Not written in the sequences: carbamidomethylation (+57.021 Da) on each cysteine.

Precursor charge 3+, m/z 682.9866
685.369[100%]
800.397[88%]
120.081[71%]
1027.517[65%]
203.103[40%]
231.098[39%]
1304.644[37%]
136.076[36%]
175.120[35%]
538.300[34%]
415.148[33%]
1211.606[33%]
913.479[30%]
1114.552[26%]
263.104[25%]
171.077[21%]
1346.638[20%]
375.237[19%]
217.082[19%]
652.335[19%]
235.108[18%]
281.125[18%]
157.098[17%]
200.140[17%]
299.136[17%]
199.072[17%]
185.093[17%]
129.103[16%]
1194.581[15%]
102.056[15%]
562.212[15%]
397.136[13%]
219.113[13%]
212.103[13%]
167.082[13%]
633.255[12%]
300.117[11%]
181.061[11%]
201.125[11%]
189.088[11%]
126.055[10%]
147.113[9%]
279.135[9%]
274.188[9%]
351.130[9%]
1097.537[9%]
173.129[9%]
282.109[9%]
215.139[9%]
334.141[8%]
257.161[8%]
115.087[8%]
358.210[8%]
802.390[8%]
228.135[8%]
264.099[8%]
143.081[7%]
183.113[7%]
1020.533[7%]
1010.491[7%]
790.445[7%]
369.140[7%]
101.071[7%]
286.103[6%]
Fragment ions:
mz,ion
175.120,y1
274.188,y2
375.237,y3
538.300,y4
685.369,y5
800.397,y6
913.479,y7
1027.517,y8
1114.552,y9
1211.606,y10
217.082,b2
257.161,y2-NH3
358.210,y3-NH3
1010.491,y8-NH3
1097.537,y9-NH3
1194.581,y10-NH3
199.072,b2-H2O
300.117,b3-H2O
415.148,b4-H2O
562.212,b5-H2O
633.255,b6-H2O
102.056,a1
189.088,a2
115.087,int AA-CO
143.081,int AA
157.098,int PS-CO
167.082,int PS-H2O
173.129,int TV-CO
183.113,int TV-H2O
185.093,int PS
200.140,int NI-CO
201.125,int TV
212.103,int NP
219.113,int FA
228.135,int NI
235.108,int DF-CO
263.104,int DF
281.125,int NPS-H2O
299.136,int NPS
334.141,int DFA
120.081,immonium F
136.076,immonium Y
Possible peptides:
1. ESTDFAANPSNIDFYTVR, probability 0.99
Modified residues: none; Molecular formula: C90H131N23O32; Calculated mass: 2045.9330 Da; Mass error: +2.4 ppm; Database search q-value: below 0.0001; Neutral mass: 2045.938 Da; Order not fixed by the main ion series: E1-S2, T3-N8

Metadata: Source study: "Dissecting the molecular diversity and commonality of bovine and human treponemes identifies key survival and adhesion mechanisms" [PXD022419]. The sample: material: cell pellet. Proteins were proteolysed with trypsin. The spectra were recorded on Q Exactive.